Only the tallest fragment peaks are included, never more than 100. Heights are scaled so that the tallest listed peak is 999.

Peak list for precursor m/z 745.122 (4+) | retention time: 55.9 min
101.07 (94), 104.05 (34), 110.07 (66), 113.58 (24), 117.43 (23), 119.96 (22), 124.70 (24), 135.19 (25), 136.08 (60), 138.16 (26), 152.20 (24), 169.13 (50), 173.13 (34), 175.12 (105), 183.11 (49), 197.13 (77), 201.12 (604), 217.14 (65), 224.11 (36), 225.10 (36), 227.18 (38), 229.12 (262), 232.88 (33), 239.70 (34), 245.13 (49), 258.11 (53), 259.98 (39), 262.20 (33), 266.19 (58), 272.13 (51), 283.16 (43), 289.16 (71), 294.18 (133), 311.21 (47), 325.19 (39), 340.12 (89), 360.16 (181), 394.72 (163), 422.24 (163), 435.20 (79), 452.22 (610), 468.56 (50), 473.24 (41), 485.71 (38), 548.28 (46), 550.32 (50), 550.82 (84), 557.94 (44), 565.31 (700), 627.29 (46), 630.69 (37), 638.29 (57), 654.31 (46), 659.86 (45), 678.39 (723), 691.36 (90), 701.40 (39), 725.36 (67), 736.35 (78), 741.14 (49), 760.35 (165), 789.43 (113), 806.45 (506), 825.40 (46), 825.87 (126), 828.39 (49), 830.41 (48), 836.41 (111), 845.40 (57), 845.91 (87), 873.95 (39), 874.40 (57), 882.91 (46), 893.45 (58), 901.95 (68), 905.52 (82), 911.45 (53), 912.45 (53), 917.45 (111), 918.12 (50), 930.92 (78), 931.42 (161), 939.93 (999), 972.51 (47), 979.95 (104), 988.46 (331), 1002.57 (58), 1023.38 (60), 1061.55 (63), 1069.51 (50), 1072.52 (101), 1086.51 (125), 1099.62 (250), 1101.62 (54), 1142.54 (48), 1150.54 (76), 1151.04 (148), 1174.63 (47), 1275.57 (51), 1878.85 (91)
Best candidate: DLMLM[Oxidation]SHLQDNIQHADPPVQILYNR
Reliability: 0.95
Modifications: oxidation on M5 | Molecular formula: C129H205N37O40S2 | Monoisotopic mass: 2976.4586 Da | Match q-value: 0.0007 | Neutral mass: 2976.459 Da
Annotation: 175.12 = y1, 289.16 = y2, 452.22 = y3, 565.31 = y4, 283.16 = y4^2, 678.39 = y5, 806.45 = y6, 905.52 = y7, 1002.57 = y8, 1099.62 = y9, 550.32 = y9^2, 229.12 = b2, 360.16 = b3, 473.24 = b4, 1878.85 = b16, 939.93 = b16^2, 988.46 = b17^2, 1086.51 = b19^2, 1150.54 = b20^2, 272.13 = y2-17, 435.20 = y3-17, 548.28 = y4-17, 789.43 = y6-17, 893.45 = b8-64, 930.92 = b16-18^2, 201.12 = a2, 169.13 = internal PV-28, 197.13 = internal PV, 217.14 = internal LM-28, 225.10 = internal SH, 227.18 = internal IL, 245.13 = internal LM, 294.18 = internal PPV, 325.19 = internal PVQ, 422.24 = internal PPVQ, 101.07 = imm Q, 104.05 = imm M, 110.07 = imm H, 136.08 = imm Y, 931.42 = b16-18^2 isotope, 1151.04 = b20^2 isotope

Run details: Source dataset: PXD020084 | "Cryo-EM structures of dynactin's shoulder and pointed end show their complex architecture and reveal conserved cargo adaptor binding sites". The sample analysed here came from Homo sapiens. The digest was prepared with trypsin. Instrument used: Orbitrap Fusion Lumos.